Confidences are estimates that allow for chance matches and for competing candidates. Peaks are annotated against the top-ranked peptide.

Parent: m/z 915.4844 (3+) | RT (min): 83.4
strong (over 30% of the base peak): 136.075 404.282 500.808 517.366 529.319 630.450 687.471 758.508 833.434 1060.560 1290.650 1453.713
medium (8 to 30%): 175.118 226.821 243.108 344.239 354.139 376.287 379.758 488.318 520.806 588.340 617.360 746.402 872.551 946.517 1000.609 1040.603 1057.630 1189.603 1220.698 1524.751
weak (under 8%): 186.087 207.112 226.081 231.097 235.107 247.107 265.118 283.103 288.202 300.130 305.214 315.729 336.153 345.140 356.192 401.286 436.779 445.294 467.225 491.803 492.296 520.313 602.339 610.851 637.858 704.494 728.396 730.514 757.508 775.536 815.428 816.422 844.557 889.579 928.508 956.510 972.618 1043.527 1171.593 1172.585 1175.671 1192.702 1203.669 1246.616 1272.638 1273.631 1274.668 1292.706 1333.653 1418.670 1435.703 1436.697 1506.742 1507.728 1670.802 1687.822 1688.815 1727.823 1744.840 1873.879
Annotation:
  136.075 imm Y
  175.118 y(1)
  186.087 internal AN
  207.112 internal YA-CO
  231.097 internal TE
  235.107 internal YA
  243.108 internal NQ
  247.107 internal YT-H2O
  265.118 internal YT
  288.202 y(2)
  300.130 internal NQG
  305.214 intact tag
  336.153 internal AYT
  345.140 internal TEN
  356.192 internal LGAN
  376.287 a(1)
  401.286 y(3)
  404.282 b(1)
  488.318 y(4)
  517.366 b(2)
  617.360 y(5)
  630.450 b(3)
  687.471 b(4)
  728.396 y(6)-H2O
  730.514 a(5)
  746.402 y(6)
  758.508 b(5)
  815.428 y(7)-H2O
  833.434 y(7)
  844.557 a(6)
  872.551 b(6)
  928.508 y(8)-H2O
  946.517 y(8)
  972.618 a(7)
  1000.609 b(7)
  1040.603 b(8)-NH3
  1043.527 y(9)-NH3
  1057.630 b(8)
  1060.560 y(9)
  1171.593 y(10)-H2O
  1172.585 y(10)-NH3
  1189.603 y(10)
  1192.702 a(9)
  1203.669 b(9)-NH3
  1220.698 b(9)
  1272.638 y(11)-H2O
  1273.631 y(11)-NH3
  1290.650 y(11)
  1435.703 y(12)-H2O
  1436.697 y(12)-NH3
  1453.713 y(12)
  1506.742 y(13)-H2O
  1507.728 y(13)-NH3
  1524.751 y(13)
  1687.822 y(14)
  1688.815 y(14) 13C
  1744.840 y(15)
Top hit: (tmtpro)-VILGANQGYAYTENLSEESLLR 0.99
Precursor error: -1.4 ppm
Bond coverage: 21 of 21
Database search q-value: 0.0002
Protein match: Putative inactivated Zn-dependent peptidase, PMBA ortholog (pmbA, Q6MPA0)
Residues: 56-77
Protein's organism: Bdellovibrio bacteriovorus

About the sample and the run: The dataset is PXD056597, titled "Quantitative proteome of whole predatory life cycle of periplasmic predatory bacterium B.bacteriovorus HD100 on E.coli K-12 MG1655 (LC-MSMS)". Species sampled: Bdellovibrio bacteriovorus HD100. The study measures the proteome of the predatory bacterium Bdellovibrio bacteriovorus HD100 across its whole predatory life cycle on Escherichia coli K-12 MG1655 prey, sampling from 15 min to 7 h after mixing, plus attack-phase predator and prey-only controls. Each biological replicate (five in total) was TMTpro 18-plex labelled with a pooled reference, then fractionated at high pH before LC-MS/MS. Conditions of this sample: strain: HD100 and K-12 MG1655; material: cell pellet; genotype: wild type; medium: Ca/HEPES buffer. Proteolysis: trypsin. Mass spectrometer used: Orbitrap Fusion Lumos.